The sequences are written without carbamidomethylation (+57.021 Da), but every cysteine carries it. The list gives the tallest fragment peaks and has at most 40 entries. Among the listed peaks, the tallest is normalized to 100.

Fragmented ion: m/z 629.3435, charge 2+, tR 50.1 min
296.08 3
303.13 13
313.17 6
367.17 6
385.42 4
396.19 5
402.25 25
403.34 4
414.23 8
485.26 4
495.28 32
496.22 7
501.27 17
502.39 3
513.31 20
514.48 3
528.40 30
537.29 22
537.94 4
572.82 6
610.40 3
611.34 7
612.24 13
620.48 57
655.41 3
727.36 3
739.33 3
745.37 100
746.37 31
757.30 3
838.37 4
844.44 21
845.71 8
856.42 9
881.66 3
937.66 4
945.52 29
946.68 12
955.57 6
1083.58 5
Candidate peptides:
  LAQTVDEVVQR - 99%
Modifications: none
Theoretical neutral mass: 1256.6725 Da
Precursor error: -0.0 ppm
Share of listed intensity explained: 93%
Backbone bonds with an ion: 9 of 10
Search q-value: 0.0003
From protein: Arginase (HNR31_003065, A0A7V9Z963)
Position in protein: 79-89
Neutral mass: 1256.672 Da
Order not shown by the fragments: D6-E7
Ion assignments: 296.08 b3-17, 303.13 y2, 313.17 b3, 396.19 b4-18, 402.25 y3, 403.34 y3 M+1, 414.23 b4, 485.26 a5, 495.28 b5-18, 501.27 y4, 502.39 y4 M+1, 513.31 b5, 514.48 b5 M+1, 528.40 y9-18^2+, 537.29 y9^2+, 572.82 y10^2+, 610.40 b6-18, 611.34 b6-17, 612.24 y5-18, 620.48 prec-18^2+, 727.36 y6-18, 739.33 b7-18, 745.37 y6, 746.37 y6 M+1, 757.30 b7, 838.37 b8-18, 844.44 y7, 856.42 b8, 945.52 y8, 946.68 y8 M+1, 955.57 b9, 1083.58 b10

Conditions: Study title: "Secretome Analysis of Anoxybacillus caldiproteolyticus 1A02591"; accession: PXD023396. The sample was sourced from Thermaerobacillus caldiproteolyticus. Recorded for this sample: strain: 1A02591; material: culture supernatant (secretome); medium: casein medium (0.3% casein, 0.2% yeast extract, artificial seawater, pH 7.5); time: 12 h growth at 55°C; extract: TCA/acetone precipitated proteins, trypsin digest; genome: JAEILW000000000. The proteins had been digested by trypsin. Run on LTQ Orbitrap Elite, fragmented with CID. MS2 resolution: low (0.5 m/z tolerance).